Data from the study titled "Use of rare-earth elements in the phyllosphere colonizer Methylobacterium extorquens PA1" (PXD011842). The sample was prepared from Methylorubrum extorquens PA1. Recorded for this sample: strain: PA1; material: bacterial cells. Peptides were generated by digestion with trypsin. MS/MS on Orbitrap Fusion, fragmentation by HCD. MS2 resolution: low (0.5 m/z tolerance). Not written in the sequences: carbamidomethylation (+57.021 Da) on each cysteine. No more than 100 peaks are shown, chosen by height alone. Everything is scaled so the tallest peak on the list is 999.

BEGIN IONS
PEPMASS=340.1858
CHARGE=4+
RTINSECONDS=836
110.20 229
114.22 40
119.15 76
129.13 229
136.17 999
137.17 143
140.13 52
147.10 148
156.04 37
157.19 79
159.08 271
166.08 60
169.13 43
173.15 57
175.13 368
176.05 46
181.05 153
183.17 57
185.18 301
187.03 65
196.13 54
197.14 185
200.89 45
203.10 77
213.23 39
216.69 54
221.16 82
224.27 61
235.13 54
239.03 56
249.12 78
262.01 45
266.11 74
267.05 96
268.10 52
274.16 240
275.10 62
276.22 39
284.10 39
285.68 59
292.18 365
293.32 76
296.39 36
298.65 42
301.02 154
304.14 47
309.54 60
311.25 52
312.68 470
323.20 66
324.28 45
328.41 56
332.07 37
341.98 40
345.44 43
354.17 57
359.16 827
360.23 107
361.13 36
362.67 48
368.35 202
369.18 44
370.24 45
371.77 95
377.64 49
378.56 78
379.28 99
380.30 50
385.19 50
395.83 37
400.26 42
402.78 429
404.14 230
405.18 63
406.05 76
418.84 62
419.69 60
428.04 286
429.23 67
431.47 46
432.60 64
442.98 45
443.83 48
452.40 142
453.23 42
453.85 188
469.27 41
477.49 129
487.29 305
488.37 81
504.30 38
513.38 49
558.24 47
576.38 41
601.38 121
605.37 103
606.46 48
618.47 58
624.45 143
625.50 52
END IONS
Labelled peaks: 175.13 is y1, 359.16 is y3, 487.29 is y4, 624.45 is y5, 312.68 is y5++, 428.04 is y7++, 477.49 is y8++, 292.18 is b2, 504.30 is b4, 605.37 is b5, 274.16 is b2-H2O, 110.20 is imm(H), 136.17 is imm(Y), 360.23 is y3 iso1, 488.37 is y4 iso1, 606.46 is b5 iso1, 625.50 is y5 iso1
Top candidate: YQIVTEHKPSR (prob. 99%)
Elemental formula: C60H96N18O18; Theoretical neutral mass: 1356.7150 Da; Explained intensity: 42%; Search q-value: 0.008; Order not shown by the fragments: Y1-Q2, P9-S10